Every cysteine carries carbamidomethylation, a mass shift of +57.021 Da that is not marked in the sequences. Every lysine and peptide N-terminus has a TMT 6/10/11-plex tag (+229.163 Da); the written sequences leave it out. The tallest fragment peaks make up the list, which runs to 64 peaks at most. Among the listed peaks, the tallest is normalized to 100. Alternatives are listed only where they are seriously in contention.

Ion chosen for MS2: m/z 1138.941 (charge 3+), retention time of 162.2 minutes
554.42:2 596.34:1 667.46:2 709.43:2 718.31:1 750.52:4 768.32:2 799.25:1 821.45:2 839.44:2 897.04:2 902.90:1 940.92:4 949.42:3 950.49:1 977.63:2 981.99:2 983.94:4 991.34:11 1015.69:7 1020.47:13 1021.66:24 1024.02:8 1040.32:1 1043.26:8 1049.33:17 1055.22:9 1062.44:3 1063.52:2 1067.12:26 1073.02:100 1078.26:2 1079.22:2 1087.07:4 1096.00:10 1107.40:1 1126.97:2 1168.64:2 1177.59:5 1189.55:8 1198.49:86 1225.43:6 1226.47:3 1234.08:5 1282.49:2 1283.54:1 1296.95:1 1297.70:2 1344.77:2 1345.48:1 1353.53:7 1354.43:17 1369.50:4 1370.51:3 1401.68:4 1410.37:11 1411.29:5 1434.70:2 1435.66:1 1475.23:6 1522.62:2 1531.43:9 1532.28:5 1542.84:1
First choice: TPYSDGVLYGSPTAENVGKPTIIEITAY (confidence 0.99)
Modified residues: only the fixed ones | Monoisotopic mass: 3413.8012 Da | Matched intensity: 40% | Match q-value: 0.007 | Taxon: Mus musculus | Observed mass: 3413.801 Da | Cleavage: one end was not made by the enzyme | Order not shown by the fragments: T1-V7, P12-V17, G18-K19, P20-I22, E24-I25, T26-Y28
Peak labels: y6 709.43; b7 949.42; b7 isotope 950.49; b17²⁺ 991.34; y9 1020.47; y17²⁺ 1024.02; b8 1062.44; b8 isotope 1063.52; y18²⁺ 1067.12; y19²⁺ 1096.00; b19-H2O²⁺ or b19-NH3²⁺ 1189.55; b19²⁺ 1198.49; b23²⁺ 1410.37; y11 1434.70; y11 isotope 1435.66; b25²⁺ 1531.43

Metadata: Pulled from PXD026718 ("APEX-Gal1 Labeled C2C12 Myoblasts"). In terms of species, the sample is from Mus musculus. The study looks for cell-surface interaction partners of the glycan binding protein galectin-1 in mouse myoblasts, since these interactions influence myogenic differentiation. A proximity labeling (APEX) galectin-1 construct biotinylated nearby proteins, which were enriched on streptavidin and quantified by TMT-multiplexed LC-MS/MS. The sample: strain: C2C12; material: myoblast cells; treatment: APEX-galectin-1 proximity labeling; extract: streptavidin enrichment of biotinylated proteins. The protease here was trypsin. Run on Orbitrap Fusion, fragmented with CID. Low-resolution MS/MS; allow 0.5 m/z on fragment masses.